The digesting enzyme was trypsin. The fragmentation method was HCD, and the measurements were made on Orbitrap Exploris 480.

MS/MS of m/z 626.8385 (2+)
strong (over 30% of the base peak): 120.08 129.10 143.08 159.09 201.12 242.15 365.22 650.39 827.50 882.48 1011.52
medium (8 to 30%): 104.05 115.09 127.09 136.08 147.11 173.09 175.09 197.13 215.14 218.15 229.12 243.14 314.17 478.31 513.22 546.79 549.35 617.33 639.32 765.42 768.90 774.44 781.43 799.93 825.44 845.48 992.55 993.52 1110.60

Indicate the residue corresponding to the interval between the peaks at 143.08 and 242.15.
A residue mass of 99.07, that of valine (V), matches the observed gap of 99.07.

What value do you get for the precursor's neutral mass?
The value is 1251.662 Da, the product of (m/z − 1.00728) and 2.

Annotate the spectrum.
104.05 [immonium M]; 115.09 [a_2+]; 120.08 [immonium F]; 129.10 [y_1-H2O+]; 143.08 [b_2+]; 147.11 [y_1+]; 173.09 [internal TA]; 201.12 [y_2-NH3+]; 218.15 [y_2+]; 229.12 [internal VE]; 242.15 [b_3+]; 365.22 [y_3+]; 478.31 [y_4+]; 546.79 [y_10-H2O++]; 549.35 [y_5+]; 650.39 [y_6+]; 781.43 [y_7+]; 882.48 [y_8+]; 993.52 [y_9-H2O+]; 1011.52 [y_9+]; 1110.60 [y_10+]

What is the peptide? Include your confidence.
AAVETMTAIFAK - confident